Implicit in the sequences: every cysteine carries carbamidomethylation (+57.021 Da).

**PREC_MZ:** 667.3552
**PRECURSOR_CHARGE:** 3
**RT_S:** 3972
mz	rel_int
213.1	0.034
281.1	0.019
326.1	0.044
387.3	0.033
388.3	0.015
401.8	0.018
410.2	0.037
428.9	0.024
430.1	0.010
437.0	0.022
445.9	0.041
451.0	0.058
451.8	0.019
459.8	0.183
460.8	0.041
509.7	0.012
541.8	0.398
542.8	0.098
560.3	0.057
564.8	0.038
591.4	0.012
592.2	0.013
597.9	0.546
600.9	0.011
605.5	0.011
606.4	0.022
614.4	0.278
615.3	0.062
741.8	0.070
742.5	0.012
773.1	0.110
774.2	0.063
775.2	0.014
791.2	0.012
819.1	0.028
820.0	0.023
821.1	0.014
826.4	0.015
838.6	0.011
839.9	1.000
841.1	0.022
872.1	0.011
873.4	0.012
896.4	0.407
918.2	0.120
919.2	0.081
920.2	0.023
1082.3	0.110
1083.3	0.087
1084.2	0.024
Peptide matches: {"GHSLFNYVPLVPSEEIAK": "90%"}
Modified residues: none
Elemental formula: C93H142N22O27
Calculated monoisotopic mass: 1999.0415 Da
Precursor error: +1.1 ppm
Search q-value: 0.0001
Order taken from the database: G1-Y7, P9-L10, P12-K18
What each peak is: y7 773.1; y7²⁺ 387.3; y10 +PLV 1082.3; b7 819.1; b7²⁺ 410.2; b8 +V 918.2; b10²⁺ +PL 564.8; b11²⁺ +V 614.4; y10²⁺ or b5 541.8; y7 isotope 774.2; b8 isotope 919.2; y10 isotope 1083.3

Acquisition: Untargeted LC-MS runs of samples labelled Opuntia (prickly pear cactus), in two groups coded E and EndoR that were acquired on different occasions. Protein digestion was performed with trypsin. Fragmentation by CID. Expect fragment mass errors of up to 0.5 m/z.